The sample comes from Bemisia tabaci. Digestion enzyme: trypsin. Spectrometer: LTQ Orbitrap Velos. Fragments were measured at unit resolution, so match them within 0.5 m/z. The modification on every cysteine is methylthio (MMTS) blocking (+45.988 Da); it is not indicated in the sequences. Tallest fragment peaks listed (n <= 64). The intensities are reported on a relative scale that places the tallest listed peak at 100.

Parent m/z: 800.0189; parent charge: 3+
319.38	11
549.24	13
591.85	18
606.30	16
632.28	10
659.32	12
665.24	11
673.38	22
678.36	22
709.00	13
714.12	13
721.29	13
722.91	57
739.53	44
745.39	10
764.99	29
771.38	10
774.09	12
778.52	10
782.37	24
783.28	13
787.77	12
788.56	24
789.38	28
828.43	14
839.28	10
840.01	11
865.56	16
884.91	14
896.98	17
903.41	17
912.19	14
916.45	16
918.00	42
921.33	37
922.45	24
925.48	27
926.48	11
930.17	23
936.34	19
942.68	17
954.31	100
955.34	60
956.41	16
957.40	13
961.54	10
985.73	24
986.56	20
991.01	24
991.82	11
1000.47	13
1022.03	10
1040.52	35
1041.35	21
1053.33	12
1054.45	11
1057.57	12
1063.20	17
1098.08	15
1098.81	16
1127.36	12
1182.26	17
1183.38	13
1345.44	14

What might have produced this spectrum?
LDTFEDTVNM(ox)YVFEEMVDGK [very high, 99%]

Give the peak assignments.
549.24 -> y5; 591.85 -> b10++; 606.30 -> b5; 673.38 -> b11++ or y11-H2O++; 678.36 -> y6; 721.29 -> b6; 722.91 -> b12++; 739.53 -> y12++; 839.28 -> y14++; 896.98 -> y15++; 903.41 -> b8-H2O; 916.45 -> b15-H2O++; 921.33 -> b8; 922.45 -> b8 isotope; 925.48 -> b15++; 936.34 -> y8-H2O; 954.31 -> y8; 955.34 -> y8 isotope; 961.54 -> y16++; 991.01 -> b16++; 1040.52 -> b17++; 1053.33 -> y9; 1098.08 -> b18++; 1182.26 -> b10; 1183.38 -> b10 isotope; 1345.44 -> b11

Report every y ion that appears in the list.
y5, y6, y8, y9, y12, y14, y15 and y16.

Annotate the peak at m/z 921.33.
The ion at m/z 921.33 is b8, corresponding to the first 8 residues (LDTFEDTV), charge 1+.

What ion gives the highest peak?
mz=954.31; ion=y8; description=the last 8 residues (FEEMVDGK), charge 1+

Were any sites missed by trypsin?
There are none.